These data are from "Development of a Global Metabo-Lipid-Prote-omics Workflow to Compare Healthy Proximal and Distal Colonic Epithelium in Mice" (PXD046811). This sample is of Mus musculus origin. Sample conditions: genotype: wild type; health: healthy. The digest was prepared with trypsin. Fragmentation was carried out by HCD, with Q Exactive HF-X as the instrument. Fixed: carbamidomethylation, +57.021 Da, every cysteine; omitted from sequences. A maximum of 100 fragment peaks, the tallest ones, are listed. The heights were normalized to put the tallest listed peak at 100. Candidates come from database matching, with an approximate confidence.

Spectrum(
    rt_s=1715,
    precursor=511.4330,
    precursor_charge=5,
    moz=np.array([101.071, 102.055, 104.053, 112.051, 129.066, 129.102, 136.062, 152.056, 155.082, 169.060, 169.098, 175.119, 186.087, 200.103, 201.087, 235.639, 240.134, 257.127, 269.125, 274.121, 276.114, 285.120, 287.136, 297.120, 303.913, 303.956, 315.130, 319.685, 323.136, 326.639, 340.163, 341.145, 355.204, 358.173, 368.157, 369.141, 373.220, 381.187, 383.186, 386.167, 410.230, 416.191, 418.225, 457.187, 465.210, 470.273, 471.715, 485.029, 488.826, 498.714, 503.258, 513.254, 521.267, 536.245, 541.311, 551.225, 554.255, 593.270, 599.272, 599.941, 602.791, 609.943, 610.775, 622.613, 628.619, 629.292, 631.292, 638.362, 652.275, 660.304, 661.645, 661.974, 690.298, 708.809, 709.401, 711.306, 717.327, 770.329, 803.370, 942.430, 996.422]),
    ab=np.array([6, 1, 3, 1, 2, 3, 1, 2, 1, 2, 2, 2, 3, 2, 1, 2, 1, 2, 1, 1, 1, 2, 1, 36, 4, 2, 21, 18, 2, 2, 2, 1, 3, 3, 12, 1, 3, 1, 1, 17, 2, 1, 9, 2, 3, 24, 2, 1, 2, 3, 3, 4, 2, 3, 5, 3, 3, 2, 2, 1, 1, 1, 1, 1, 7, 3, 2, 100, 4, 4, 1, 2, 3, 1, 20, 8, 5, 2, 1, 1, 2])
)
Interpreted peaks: 102.06 (immonium E), 104.05 (immonium M), 175.12 (y1), 257.13 (y5^2+), 269.13 (b4), 386.17 (y8-17^2+), 471.72 (y10^2+), 513.25 (y5), 628.62 (y20^3+), 661.65 (y21^3+), 661.97 (y21^3+ M+1), 770.33 (y8-18), 942.43 (y10)
Interpretation: GGPGGGGMVGGGGHRPHEGPGGSMGSGHR (toss-up, 60%)
Another precursor seems to contribute: EGQAPAPPTR [z=2] - 315.13 (b3), 373.22 (y3), 470.27 (y4), 541.31 (y5), 554.26 (b6), 638.36 (y6), 709.40 (y7)